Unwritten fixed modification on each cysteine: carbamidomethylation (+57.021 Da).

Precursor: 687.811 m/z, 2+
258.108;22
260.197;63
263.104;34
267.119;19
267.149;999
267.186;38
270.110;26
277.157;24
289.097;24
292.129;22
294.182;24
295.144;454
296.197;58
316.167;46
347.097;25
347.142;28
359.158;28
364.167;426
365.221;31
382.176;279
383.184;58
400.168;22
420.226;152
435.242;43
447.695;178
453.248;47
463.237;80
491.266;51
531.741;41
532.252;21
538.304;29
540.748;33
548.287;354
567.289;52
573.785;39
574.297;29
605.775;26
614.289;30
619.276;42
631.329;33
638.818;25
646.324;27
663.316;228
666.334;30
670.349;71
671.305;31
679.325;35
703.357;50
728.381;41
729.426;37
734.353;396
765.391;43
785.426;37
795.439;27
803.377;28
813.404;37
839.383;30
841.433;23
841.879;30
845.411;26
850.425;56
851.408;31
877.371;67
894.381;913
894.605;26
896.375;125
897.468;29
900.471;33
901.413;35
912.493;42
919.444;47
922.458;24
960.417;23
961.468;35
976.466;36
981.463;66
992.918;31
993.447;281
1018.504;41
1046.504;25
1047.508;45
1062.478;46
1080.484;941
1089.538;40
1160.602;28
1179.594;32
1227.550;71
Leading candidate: FFSVCADGACLK (prob. 0.99)
PTMs: only the fixed ones
Calculated mass: 1373.6108 Da
Intensity explained: 72%
Backbone bonds with an ion: 10 of 11
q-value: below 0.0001
Protein's organism: Myxococcus xanthus
Measured neutral mass: 1373.607 Da
What each peak is: y2 = 260.20, a2 = 267.15, internal GAC = 289.10, b2 = 295.14, internal SVC = 347.14, b3-H2O = 364.17, b3 = 382.18, y3 = 420.23, y8^2+ = 447.70, b4-H2O = 463.24, y4 = 491.27, y10-H2O^2+ = 531.74, y10^2+ = 540.75, y5 = 548.29, y11-NH3^2+ = 605.78, y6 = 663.32, y7 = 734.35, y8 = 894.38, y9 = 993.45, y10-H2O = 1062.48, y10 = 1080.48, y11 = 1227.55

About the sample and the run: The origin of the sample is Myxococcus xanthus DK 1622. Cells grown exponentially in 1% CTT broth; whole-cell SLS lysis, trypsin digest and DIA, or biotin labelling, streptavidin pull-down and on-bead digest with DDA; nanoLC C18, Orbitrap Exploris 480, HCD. Proteolytic enzyme: trypsin. Acquisition details: instrument Orbitrap Exploris 480, fragmentation HCD.